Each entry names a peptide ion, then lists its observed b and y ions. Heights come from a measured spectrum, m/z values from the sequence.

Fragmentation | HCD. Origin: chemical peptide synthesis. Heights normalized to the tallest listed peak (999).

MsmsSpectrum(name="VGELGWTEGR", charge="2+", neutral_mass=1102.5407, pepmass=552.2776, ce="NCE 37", masses=np.array([157.10, 175.12, 232.14, 286.14, 324.66, 361.18, 399.22, 409.71, 462.23, 648.31, 705.33, 818.42, 929.44, 947.46, 1004.48]), heights=np.array([309, 69, 200, 352, 4, 71, 13, 4, 305, 252, 999, 390, 19, 87, 385]), annotation=["b2", "y1", "y2", "b3", "y5(2+)", "y3", "b4", "y7(2+)", "y4", "y5", "y6", "y7", "b9", "y8", "y9"])

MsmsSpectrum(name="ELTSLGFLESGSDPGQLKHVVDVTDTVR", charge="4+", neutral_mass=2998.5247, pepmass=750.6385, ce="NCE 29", masses=np.array([175.12, 243.13, 274.19, 344.18, 375.24, 431.21, 490.26, 544.30, 555.31, 570.80, 591.31, 593.65, 601.32, 622.66, 634.85, 641.67, 670.68, 690.38, 691.39, 713.69, 732.38, 748.39, 751.39, 755.42, 783.93, 800.41, 805.41, 819.42, 832.46, 857.11, 861.47, 886.12, 889.97, 904.47, 919.81, 933.49, 962.00, 990.51, 1003.54, 1005.52, 1070.04, 1126.58, 1140.60, 1200.11, 1228.62, 1268.70]), heights=np.array([32, 294, 6, 56, 87, 29, 31, 29, 232, 58, 62, 21, 51, 12, 25, 45, 126, 96, 61, 109, 8, 49, 293, 11, 40, 80, 106, 306, 999, 86, 22, 69, 56, 147, 76, 89, 226, 16, 50, 415, 228, 99, 61, 16, 30, 9]), annotation=["y1", "b2", "y2", "b3", "y3", "b4", "y4", "b5", "y15(3+)", "y10(2+)", "y5", "y16(3+)", "b6", "y17(3+)", "y11(2+)", "y18(3+)", "y19(3+)", "y6", "y12(2+)", "y20(3+)", "b21(3+)", "b7", "y21(3+)", "y13(2+)", "y14(2+)", "y22(3+)", "y7", "y23(3+)", "y15(2+)", "y24(3+)", "b8", "y25(3+)", "y16(2+)", "y8", "y26(3+)", "y17(2+)", "y18(2+)", "b9", "y9", "y19(2+)", "y20(2+)", "y21(2+)", "y10", "y22(2+)", "y23(2+)", "y11"])

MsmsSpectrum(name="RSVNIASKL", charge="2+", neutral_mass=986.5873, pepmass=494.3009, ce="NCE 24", masses=np.array([132.10, 260.20, 321.19, 347.23, 364.71, 418.27, 428.75, 457.25, 570.34, 641.37, 728.40, 856.50]), heights=np.array([168, 206, 51, 133, 62, 56, 165, 61, 209, 736, 999, 133]), annotation=["y1", "y2", "b6(2+)", "y3", "b7(2+)", "y4", "b8(2+)", "b4", "b5", "b6", "b7", "b8"])

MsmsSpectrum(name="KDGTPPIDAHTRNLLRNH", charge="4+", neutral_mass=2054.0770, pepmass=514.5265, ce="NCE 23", masses=np.array([156.08, 244.13, 250.13, 298.66, 355.20, 387.55, 402.20, 411.23, 412.71, 426.22, 430.56, 448.23, 449.57, 461.77, 468.57, 487.27, 499.25, 506.27, 512.29, 516.76, 519.62, 539.30, 551.97, 580.82, 585.65, 596.30, 604.66, 616.34, 634.01, 643.00, 673.86, 709.39, 730.40, 778.92, 824.41, 827.45, 895.45]), heights=np.array([89, 49, 61, 236, 15, 79, 122, 467, 33, 20, 10, 29, 65, 15, 13, 8, 299, 210, 171, 26, 55, 33, 999, 200, 26, 34, 34, 179, 48, 175, 741, 19, 146, 186, 115, 152, 18]), annotation=["y1", "b2", "b5(2+)", "b6(2+)", "b7(2+)", "y9(3+)", "b4", "y10(3+)", "b8(2+)", "y3", "b12(3+)", "b9(2+)", "y11(3+)", "y7(2+)", "b13(3+)", "y12(3+)", "b5", "b14(3+)", "y8(2+)", "b10(2+)", "y13(3+)", "y4", "y14(3+)", "y9(2+)", "y15(3+)", "b6", "y16(3+)", "y10(2+)", "b17(3+)", "y17(3+)", "y11(2+)", "b7", "y12(2+)", "y13(2+)", "b8", "y14(2+)", "b9"])

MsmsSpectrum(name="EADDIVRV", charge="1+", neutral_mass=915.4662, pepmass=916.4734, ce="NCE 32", masses=np.array([201.09, 274.19, 316.11, 373.26, 431.14, 486.34, 544.22, 601.37, 643.29, 716.39, 787.43, 799.39]), heights=np.array([21, 104, 30, 96, 397, 999, 257, 944, 62, 80, 218, 455]), annotation=["b2", "y2", "b3", "y3", "b4", "y4", "b5", "y5", "b6", "y6", "y7", "b7"])

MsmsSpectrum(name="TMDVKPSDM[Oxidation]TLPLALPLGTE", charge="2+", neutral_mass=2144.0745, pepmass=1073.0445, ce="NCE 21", masses=np.array([249.11, 306.13, 348.12, 447.19, 516.27, 575.29, 629.35, 700.39, 723.35, 758.87, 759.37, 813.47, 815.41, 863.94, 874.40, 899.49, 910.52, 920.48, 948.99, 957.00, 999.52, 1023.61, 1122.48, 1235.56, 1332.62, 1445.70, 1516.74, 1570.80, 1629.82, 1698.90]), heights=np.array([10, 10, 16, 55, 999, 22, 175, 50, 14, 37, 36, 10, 66, 32, 15, 24, 364, 46, 24, 10, 61, 11, 18, 302, 10, 50, 114, 42, 431, 16]), annotation=["y2", "y3", "b3", "b4", "y5", "b5", "y6", "y7", "b13(2+)", "b14(2+)", "b7", "y8", "b15(2+)", "b16(2+)", "b8", "y17(2+)", "y9", "b17(2+)", "b18(2+)", "y18(2+)", "b19(2+)", "y10", "b10", "b11", "b12", "b13", "b14", "y15", "b15", "y16"])